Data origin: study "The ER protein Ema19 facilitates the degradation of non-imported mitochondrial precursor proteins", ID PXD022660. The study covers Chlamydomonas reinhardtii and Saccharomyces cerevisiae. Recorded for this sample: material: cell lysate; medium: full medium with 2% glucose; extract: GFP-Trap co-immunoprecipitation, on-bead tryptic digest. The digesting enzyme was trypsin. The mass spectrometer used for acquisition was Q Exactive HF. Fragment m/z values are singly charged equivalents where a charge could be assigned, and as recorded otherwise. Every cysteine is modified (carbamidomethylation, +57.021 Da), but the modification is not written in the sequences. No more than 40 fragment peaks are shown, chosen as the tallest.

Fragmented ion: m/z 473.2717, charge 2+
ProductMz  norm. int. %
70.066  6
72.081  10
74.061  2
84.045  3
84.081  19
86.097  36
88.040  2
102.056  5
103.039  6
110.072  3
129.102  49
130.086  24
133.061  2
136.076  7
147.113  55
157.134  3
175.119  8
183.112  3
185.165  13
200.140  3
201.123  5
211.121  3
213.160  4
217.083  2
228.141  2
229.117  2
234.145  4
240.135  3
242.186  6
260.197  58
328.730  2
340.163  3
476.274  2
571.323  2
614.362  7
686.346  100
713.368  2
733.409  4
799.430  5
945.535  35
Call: KAENKDIK [likely]; else AREITDIK [unlikely]
More than one peptide fits the precursor and some of the fragments.
Observed mass: 944.529 Da
Marked peaks for the leading candidate:
* 84.045 = immonium E-18
* 84.081 = immonium K-17
* 86.097 = immonium L/I
* 88.040 = immonium D
* 102.056 = immonium E
* 129.102 = y1-18
* 130.086 = y1-17
* 147.113 = y1
* 183.112 = b2-17
* 200.140 = b2
* 201.123 = int(DI-28)
* 229.117 = int(DI)
* 242.186 = y2-18
* 260.197 = y2
* 571.323 = b5
* 686.346 = b6
* 799.430 = b7
* 945.535 = parent